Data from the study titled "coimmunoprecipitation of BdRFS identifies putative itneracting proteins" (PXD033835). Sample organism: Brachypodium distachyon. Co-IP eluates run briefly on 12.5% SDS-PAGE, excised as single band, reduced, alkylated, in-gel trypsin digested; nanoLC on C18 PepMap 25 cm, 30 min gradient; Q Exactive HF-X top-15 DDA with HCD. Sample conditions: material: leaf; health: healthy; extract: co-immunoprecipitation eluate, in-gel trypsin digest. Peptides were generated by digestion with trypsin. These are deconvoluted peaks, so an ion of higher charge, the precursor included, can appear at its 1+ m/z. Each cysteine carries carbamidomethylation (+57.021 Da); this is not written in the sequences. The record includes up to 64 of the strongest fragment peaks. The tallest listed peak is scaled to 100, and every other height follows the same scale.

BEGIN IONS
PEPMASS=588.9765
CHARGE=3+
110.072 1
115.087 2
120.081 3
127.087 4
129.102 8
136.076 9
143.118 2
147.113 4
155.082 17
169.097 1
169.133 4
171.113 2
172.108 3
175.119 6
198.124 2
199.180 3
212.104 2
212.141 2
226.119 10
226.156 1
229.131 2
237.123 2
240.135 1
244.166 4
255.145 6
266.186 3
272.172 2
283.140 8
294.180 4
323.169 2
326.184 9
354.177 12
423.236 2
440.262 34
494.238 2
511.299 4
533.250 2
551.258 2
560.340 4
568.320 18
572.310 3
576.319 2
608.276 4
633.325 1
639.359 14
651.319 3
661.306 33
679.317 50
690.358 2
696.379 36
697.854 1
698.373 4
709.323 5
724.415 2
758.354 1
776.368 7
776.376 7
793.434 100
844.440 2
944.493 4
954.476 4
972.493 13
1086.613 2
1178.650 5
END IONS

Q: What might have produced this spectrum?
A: AGGPGGPGGAPPVPGAGAPAPR, probability 99%

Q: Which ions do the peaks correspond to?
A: 175.119 is y1, 272.172 is y2, 172.108 is y3^2+, 440.262 is y4, 511.299 is y5, 568.320 is y6, 639.359 is y7, 696.379 is y8, 793.434 is y9, 1086.613 is y12, 283.140 is b4, 494.238 is b7, 551.258 is b8, 608.276 is b9, 679.317 is b10, 776.368 is b11, 972.493 is b13, 255.145 is y2-17, 326.184 is y3-17, 423.236 is y4-17, 533.250 is b8-18, 661.306 is b10-18, 758.354 is b11-18, 954.476 is b13-18, 651.319 is a10, 944.493 is a13, 127.087 is int GP-28, 155.082 is int GP, 169.097 is int AP, 212.104 is int GGP, 226.119 is int GAP, 240.135 is int APA, 294.180 is int PPV, 323.169 is int GAPP, 354.177 is int PGAGA

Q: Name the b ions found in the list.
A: b4, b7, b8, b9, b10, b11 and b13.

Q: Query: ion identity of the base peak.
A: The m/z 793.434 peak is y9, meaning the last 9 residues (PGAGAPAPR), charge 1+.